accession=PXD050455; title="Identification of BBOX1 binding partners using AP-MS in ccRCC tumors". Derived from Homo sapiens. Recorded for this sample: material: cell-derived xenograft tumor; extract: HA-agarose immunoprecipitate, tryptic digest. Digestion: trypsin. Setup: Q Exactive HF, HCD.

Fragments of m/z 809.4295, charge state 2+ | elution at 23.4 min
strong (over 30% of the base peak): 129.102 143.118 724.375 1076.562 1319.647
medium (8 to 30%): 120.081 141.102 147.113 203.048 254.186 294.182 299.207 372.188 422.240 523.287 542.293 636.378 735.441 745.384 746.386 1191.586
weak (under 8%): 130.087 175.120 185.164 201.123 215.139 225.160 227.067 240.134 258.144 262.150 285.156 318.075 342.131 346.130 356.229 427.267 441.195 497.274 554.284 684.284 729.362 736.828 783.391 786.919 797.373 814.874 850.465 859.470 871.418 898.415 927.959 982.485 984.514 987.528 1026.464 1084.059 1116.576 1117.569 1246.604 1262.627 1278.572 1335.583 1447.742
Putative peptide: [+57.0215]-LKGADPEDVITGAFK (good, 90%)
Mods: carbamidomethylation on the N-terminus; Chemical formula: C72H116N18O24; Monoisotopic mass: 1616.8410 Da; Error: +2.1 ppm; Matched intensity: 72%; Cleavages seen: 12 of 14; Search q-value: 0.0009; Source protein: Myosin regulatory light chain 11 (MYL11, Q96A32); Protein positions: 91-105; Taxon: Homo sapiens; Order not fixed by the main ion series: P6-E7, G12-A13
Marked peaks:
y_1	147.113
y_2	294.182
y_4	422.240
y_5	523.287
y_7	735.441
y_8	850.465
y_10	1076.562
y_11	1191.586
y_12	1262.627
y_13	1319.647
y_14	1447.742
y_14++	724.375
b_2	299.207
b_3	356.229
b_4	427.267
b_5	542.293
b_9	982.485
y_1-H2O	129.102
y_1-NH3	130.087
a_1	143.118
int. IT	215.139
int. DPE	342.131
int. KGAD	372.188
int. PEDV	441.195
int. PEDVI	554.284
immonium F	120.081